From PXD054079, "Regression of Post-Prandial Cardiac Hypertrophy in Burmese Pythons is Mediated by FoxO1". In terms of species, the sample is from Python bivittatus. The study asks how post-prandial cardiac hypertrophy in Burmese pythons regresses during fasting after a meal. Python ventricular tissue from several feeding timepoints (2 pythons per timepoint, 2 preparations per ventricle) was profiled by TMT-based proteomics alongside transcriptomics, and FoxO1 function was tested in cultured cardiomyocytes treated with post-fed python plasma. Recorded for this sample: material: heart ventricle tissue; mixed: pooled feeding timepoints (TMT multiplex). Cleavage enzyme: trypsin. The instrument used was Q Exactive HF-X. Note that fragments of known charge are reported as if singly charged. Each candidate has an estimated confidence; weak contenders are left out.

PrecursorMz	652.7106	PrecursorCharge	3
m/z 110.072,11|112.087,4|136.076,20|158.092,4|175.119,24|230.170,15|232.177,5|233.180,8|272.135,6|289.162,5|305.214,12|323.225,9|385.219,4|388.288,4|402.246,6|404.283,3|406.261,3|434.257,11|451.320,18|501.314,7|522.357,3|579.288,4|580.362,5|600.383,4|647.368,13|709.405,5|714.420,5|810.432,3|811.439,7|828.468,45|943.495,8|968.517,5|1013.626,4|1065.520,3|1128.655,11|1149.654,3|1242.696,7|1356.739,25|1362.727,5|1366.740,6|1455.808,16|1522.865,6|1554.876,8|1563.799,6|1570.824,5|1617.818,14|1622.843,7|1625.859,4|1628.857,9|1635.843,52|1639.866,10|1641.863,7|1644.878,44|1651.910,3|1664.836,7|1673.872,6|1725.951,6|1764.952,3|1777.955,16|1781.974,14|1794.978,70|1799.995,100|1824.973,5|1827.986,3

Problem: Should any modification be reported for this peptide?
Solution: Yes. To report: a TMTpro tag on the N-terminus and a TMTpro tag on K3.

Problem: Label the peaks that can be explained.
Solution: {"175.119": "y1 +R", "289.162": "y2 +N", "402.246": "y3 +L", "501.314": "y4 +V", "600.383": "y5 +V", "714.420": "y6 +N", "828.468": "y7 +N", "943.495": "y8 +D", "1522.865": "y10 +FK[+304.2071]", "434.257": "b1 +[+304.2071]-E", "1013.626": "b3 +FK[+304.2071]", "1128.655": "b4 +D", "1242.696": "b5 +N", "1356.739": "b6 +N", "1455.808": "b7 +V", "1554.876": "b8 +V", "158.092": "y1-NH3", "272.135": "y2-NH3", "385.219": "y3-NH3", "811.439": "y7-NH3", "406.261": "a1", "112.087": "immonium R-NH3", "305.214": "intact tag"}

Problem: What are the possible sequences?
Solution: [+304.2071]-EFK[+304.2071]DNNVVLNR - high, 99%

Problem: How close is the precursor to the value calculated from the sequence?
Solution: Compared with the calculated m/z (652.7101), the error amounts to +0.7 ppm.

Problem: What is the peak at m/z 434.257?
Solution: The m/z 434.257 peak is b1, meaning the first residue (E), charge 1+.

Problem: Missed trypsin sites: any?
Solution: Yes: after K3 (1 in all).